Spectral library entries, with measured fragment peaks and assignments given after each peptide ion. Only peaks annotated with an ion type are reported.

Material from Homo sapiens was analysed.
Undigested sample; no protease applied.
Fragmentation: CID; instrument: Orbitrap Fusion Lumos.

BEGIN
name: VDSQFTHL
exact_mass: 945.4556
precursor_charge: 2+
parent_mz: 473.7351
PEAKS
- 187.11 = 10% a(2)
- 215.10 = 33% b(2)
- 269.16 = 14% y(2)
- 357.68 = 36% y(6)-H2O²⁺
- 366.69 = 8% y(6)²⁺
- 370.21 = 24% y(3)
- 399.18 = 6% b(7)-H2O²⁺
- 408.19 = 7% b(7)²⁺
- 412.18 = 26% b(4)-H2O
- 430.19 = 6% b(4)
- 517.28 = 73% y(4)
- 559.25 = 10% b(5)-H2O
- 577.26 = 7% b(5)
- 628.31 = 9% y(5)-NH3
- 645.33 = 9% y(5)
- 660.30 = 9% b(6)-H2O
- 714.36 = 16% y(6)-H2O
- 732.37 = 100% y(6)
- 829.38 = 8% y(7)-H2O
- 847.40 = 15% y(7)
END
Confidence: 0.99

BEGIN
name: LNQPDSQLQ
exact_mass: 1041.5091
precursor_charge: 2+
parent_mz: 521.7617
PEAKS
- 228.13 = 7% b(2)
- 260.16 = 20% y(2)
- 339.17 = 11% b(3)-NH3
- 356.19 = 59% b(3)
- 371.19 = 3% y(3)-NH3
- 388.22 = 21% y(3)
- 475.25 = 29% y(4)
- 568.27 = 29% b(5)
- 655.31 = 30% b(6)
- 669.32 = 11% y(6)-H2O
- 687.33 = 100% y(6)
- 783.36 = 34% b(7)
- 878.44 = 6% b(8)-H2O
- 879.42 = 21% b(8)-NH3
- 896.45 = 73% b(8)
END
Confidence: 0.99

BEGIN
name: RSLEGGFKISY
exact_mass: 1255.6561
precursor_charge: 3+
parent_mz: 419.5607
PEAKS
- 136.08 = 7% immonium Y
- 173.13 = 5% int(SL-CO)
- 182.08 = 26% y(1)
- 201.12 = 29% int(SL)
- 269.11 = 10% y(2)
- 300.15 = 7% int(LEG)
- 329.18 = 9% y(5)²⁺
- 357.22 = 10% b(3)
- 357.69 = 10% y(6)²⁺
- 374.19 = 5% b(7)²⁺
- 386.20 = 25% y(7)²⁺
- 486.27 = 26% b(4)
- 494.78 = 22% b(9)²⁺
- 510.29 = 9% y(4)
- 529.29 = 21% b(10)-H2O²⁺
- 538.30 = 100% b(10)²⁺
- 543.29 = 8% b(5)
- 600.31 = 7% b(6)
- 657.36 = 11% y(5)
- 771.40 = 6% y(7)
END
Confidence: 0.99

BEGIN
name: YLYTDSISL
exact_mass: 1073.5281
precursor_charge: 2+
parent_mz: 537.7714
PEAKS
- 201.12 = 7% y(2)-H2O
- 219.13 = 61% y(2)
- 249.16 = 6% a(2)
- 277.15 = 8% b(2)
- 332.22 = 10% y(3)
- 419.25 = 29% y(4)
- 440.22 = 17% b(3)
- 635.32 = 25% y(6)
- 656.29 = 36% b(5)
- 743.32 = 18% b(6)
- 780.38 = 7% y(7)-H2O
- 798.39 = 8% y(7)
- 838.40 = 38% b(7)-H2O
- 856.41 = 100% b(7)
- 925.43 = 32% b(8)-H2O
- 943.44 = 61% b(8)
END
Confidence: 0.99

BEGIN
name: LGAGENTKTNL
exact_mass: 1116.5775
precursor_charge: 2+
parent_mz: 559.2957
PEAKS
- 242.15 = 14% b(3)
- 246.14 = 19% y(2)
- 428.21 = 49% b(5)
- 474.24 = 58% y(9)²⁺
- 475.29 = 41% y(4)
- 484.75 = 53% b(10)-H2O²⁺
- 485.23 = 73% b(10)-NH3²⁺
- 493.75 = 91% b(10)²⁺
- 494.24 = 79% y(10)-NH3²⁺
- 502.75 = 33% y(10)²⁺
- 525.23 = 16% b(6)-NH3
- 576.34 = 40% y(5)
- 626.28 = 39% b(7)-NH3
- 643.30 = 17% b(7)
- 673.36 = 21% y(6)-NH3
- 690.38 = 100% y(6)
- 771.40 = 40% b(8)
- 819.42 = 20% y(7)
- 872.45 = 52% b(9)
- 876.44 = 51% y(8)
- 947.48 = 15% y(9)
- 986.49 = 20% b(10)
- 987.47 = 43% y(10)-NH3
- 1004.50 = 19% y(10)
END
Confidence: 0.99